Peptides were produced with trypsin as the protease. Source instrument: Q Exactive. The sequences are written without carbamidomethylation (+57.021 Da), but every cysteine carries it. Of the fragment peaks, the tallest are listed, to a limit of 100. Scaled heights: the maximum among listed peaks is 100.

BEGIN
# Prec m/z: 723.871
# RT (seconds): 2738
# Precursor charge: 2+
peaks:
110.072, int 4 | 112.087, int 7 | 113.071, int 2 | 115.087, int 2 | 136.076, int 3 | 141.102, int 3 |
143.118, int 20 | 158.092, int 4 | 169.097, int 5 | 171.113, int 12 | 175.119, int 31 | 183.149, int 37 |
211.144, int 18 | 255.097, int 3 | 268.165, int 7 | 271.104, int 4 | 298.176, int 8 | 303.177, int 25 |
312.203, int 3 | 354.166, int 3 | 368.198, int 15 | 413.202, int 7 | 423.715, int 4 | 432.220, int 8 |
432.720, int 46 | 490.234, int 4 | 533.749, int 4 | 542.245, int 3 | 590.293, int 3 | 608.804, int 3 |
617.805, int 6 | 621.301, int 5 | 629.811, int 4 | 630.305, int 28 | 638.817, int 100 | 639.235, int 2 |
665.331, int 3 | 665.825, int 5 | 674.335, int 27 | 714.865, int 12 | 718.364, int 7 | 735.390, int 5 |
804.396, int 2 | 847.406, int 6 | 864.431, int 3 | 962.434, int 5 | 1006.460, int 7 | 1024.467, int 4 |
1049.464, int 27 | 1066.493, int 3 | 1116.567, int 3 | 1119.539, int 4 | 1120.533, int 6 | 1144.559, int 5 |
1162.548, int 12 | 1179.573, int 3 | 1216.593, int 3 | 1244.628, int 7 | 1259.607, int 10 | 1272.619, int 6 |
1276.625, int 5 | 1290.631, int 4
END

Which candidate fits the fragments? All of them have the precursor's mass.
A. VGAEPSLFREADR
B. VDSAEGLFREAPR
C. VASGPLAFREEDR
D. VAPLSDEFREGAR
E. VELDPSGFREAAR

It's D: VAPLSDEFREGAR. Matched b and y ions per candidate: 5 for A, 3 for B, 6 for C, 19 for D and 3 for E.

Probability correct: 99%
Peaks accounted for:
immonium R-NH3 112.087
int. AP-CO 141.102
a_2 143.118
y_1-NH3 158.092
int. AP 169.097
b_2 171.113
y_1 175.119
int. PL-CO 183.149
int. PL 211.144
b_3 268.165
int. PLS 298.176
y_3 303.177
y_6^2+ 368.198
int. PLSD 413.202
y_7-H2O^2+ 423.715
y_4 432.220
y_7^2+ 432.720
y_8^2+ 490.234
y_9^2+ 533.749
int. PLSDE 542.245
y_10^2+ 590.293
y_11-H2O^2+ 629.811
y_11-NH3^2+ 630.305
y_11^2+ 638.817
y_12-H2O^2+ 665.331
y_12-NH3^2+ 665.825
y_12^2+ 674.335
p-H2O^2+ 714.865
y_6-NH3 718.364
y_6 735.390
y_7-NH3 847.406
y_7 864.431
y_8-NH3 962.434
y_9-NH3 1049.464
y_9 1066.493
a_10 1116.567
b_10 1144.559
y_10-NH3 1162.548
y_10 1179.573
a_12 1244.628
y_11-NH3 1259.607
b_12 1272.619
y_11 1276.625